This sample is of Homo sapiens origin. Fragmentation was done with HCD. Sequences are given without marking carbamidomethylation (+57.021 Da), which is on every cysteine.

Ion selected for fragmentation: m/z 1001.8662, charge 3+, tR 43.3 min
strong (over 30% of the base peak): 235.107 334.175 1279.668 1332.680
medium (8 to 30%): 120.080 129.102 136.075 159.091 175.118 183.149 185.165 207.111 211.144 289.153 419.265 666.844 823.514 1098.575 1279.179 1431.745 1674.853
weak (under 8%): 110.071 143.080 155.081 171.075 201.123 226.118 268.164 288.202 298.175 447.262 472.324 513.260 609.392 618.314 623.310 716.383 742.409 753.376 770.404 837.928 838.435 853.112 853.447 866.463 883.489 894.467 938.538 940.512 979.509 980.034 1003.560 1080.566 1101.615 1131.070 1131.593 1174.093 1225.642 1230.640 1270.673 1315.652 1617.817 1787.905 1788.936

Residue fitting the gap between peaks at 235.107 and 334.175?
The peaks are 99.068 apart, matching valine (V) with residue mass 99.068.

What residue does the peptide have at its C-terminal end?
R, that is, arginine.

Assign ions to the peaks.
y1 +R 175.118; y2 +I 288.202; y4 +AL 472.324; y5 +H 609.392; y7 +TL 823.514; y8 +D 938.538; y9 +C 1098.575; y10++ +H 618.314; y11 +P 1332.680; y11++ 666.844; y12 +V 1431.745; y12++ 716.383; y13 +W 1617.817; y14 +G 1674.853; y14++ 837.928; y15 +I 1787.905; y15++ 894.467; y17++ +GL 979.509; y21++ 1174.093; y22++ +L 1230.640; y23++ +P 1279.179; b2 +YA 235.107; b3 +V 334.175; b4 +I 447.262; y9-H2O 1080.566; y11-NH3 1315.652; y23-NH3++ 1270.673; a2 207.111; a4 419.265; int IP-CO 183.149; int LS 201.123; int IP 211.144; int PLS 298.175; Imm-H 110.071; Imm-Y 136.075; Imm-W 159.091; y14++ 13C 838.435

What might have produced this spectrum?
1. YAVIPLSTNSGLIGWVPHCDTLHALIR (99%)

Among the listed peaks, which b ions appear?
b2, b3 and b4.